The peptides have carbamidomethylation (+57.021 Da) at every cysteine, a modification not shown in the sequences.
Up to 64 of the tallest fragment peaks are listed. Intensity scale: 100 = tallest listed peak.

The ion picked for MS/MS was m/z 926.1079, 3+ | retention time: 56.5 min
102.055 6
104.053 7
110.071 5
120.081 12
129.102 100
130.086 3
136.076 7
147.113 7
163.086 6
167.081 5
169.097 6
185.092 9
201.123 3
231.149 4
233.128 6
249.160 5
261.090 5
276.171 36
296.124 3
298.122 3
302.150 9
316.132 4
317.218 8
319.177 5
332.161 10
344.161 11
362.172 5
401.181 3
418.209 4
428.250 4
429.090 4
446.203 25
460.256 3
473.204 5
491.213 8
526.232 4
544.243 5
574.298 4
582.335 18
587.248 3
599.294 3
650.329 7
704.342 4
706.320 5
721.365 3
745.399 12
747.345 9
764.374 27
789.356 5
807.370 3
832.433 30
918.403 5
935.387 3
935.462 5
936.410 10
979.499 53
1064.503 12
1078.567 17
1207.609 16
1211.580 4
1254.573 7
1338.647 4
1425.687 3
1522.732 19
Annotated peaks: y1 +K at 147.113, y3 +GL at 317.218, y5 +HQ at 582.335, y6 +Y at 745.399, y7 +S at 832.433, y8 +F at 979.499, y9 +V at 1078.567, y10 +E at 1207.609, y11 +M at 1338.647, y12 +S at 1425.687, y13 +P at 1522.732, b2 +[Carbamyl]-FK at 319.177, b5 +PAY at 650.329, b6 +N at 764.374, b10 at 1254.573, y1-H2O at 129.102, y1-NH3 at 130.086, y4-NH3 at 428.250, y12-H2O++ at 704.342, b2-NH3 at 302.150, b6-NH3 at 747.345, a1 at 163.086, internal-PS-H2O at 167.081, internal-PA at 169.097, internal-PS at 185.092, internal-ME at 261.090, internal-PSM-H2O at 298.122, internal-PSM at 316.132, internal-PAY at 332.161, internal-PYT-H2O at 344.161, internal-PYT at 362.172, internal-PAYN at 446.203, internal-KPAY at 460.256, internal-PYTE at 491.213, internal-PSMEV at 544.243, internal-PAYNPY at 706.320, E immonium at 102.055, M immonium at 104.053, H immonium at 110.071, F immonium at 120.081, Y immonium at 136.076
Assignment: [Carbamyl]-FKPAYNPYTEPSMEVFSYHQGLK
Estimated confidence: confident
PTMs: carbamylation on the N-terminus
Calculated monoisotopic mass: 2775.3003 Da
Mass error: +0.6 ppm
Share of listed intensity explained: 79%
Backbone bonds with an ion: 14 of 22
Organism: Homo sapiens
Residues the ladder does not order: F1-K2, P3-Y5, P7-E10, H19-Q20, G21-L22

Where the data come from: The sample derives from Homo sapiens. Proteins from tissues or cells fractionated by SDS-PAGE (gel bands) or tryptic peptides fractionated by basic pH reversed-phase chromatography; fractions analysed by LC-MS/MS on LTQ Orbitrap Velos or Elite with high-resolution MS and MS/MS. Sample conditions: clinical group: histologically normal; time: adult; material: CD4+ T cells; extract: basic reversed-phase peptide fractionation; method: basic reversed-phase fractionation, LTQ Orbitrap Velos; fraction: 17. The proteins underwent trypsin digestion. Precursors were fragmented using HCD.